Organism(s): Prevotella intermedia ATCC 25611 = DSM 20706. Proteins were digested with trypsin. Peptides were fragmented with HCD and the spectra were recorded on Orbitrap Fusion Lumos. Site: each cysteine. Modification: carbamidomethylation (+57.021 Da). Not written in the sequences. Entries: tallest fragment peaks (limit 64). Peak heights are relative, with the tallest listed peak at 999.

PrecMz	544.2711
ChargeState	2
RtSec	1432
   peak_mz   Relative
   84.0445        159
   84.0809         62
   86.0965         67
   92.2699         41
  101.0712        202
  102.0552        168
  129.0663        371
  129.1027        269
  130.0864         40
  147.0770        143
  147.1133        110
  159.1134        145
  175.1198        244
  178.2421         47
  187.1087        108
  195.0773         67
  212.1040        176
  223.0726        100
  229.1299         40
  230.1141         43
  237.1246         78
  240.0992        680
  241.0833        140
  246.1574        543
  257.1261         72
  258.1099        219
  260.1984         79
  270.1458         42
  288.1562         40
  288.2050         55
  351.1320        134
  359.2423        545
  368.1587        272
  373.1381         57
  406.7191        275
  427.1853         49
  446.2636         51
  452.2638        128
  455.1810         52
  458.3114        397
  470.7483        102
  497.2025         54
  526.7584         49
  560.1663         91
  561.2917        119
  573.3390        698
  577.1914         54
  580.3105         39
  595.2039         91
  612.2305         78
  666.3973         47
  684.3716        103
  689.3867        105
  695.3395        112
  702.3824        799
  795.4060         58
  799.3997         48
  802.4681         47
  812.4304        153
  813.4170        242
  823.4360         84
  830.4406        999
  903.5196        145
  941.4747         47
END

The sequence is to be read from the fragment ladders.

A neutral mass of 1086.528 Da follows from the precursor at m/z 544.2711 with charge 2+.

Stepping through the y ions from the C-terminus, beginning from water plus a proton (19.018):
y1 175.1198: +156.1020 = R
y2 246.1574: +71.0376 = A
y3 359.2423: +113.0849 = L/I
y4 458.3114: +99.0691 = V
y5 573.3390: +115.0276 = D
y6 702.3824: +129.0434 = E
y7 830.4406: +128.0582 = Q
Remaining mass between the last y ion and MH+: 257.09 = tentatively C(+57.02) + P, or E + Q, order unknown

Sequence with mass gaps: {257.09}QEDVLAR. I and L are not distinguished.

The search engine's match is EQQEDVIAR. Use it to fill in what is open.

257.09 = EQ (calculated 257.101)
Whole peptide: calculated 1086.531 Da, measured 1086.528.

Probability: 0.99
Ions assigned: 84.04 E-H2O immonium, 86.10 L/I immonium, 101.07 Q immonium, 102.06 a1, 175.12 y1, 229.13 y2-NH3, 230.11 a2, 240.10 b2-H2O, 241.08 b2-NH3, 246.16 y2, 257.13 int QQ, 258.11 b2, 359.24 y3, 368.16 b3-H2O, 373.14 int QED, 406.72 y7-H2O++, 458.31 y4, 470.75 y8-H2O++, 497.20 b4-H2O, 573.34 y5, 612.23 b5-H2O, 684.37 y6-H2O, 702.38 y6, 812.43 y7-H2O, 813.42 y7-NH3, 830.44 y7, 941.47 y8-NH3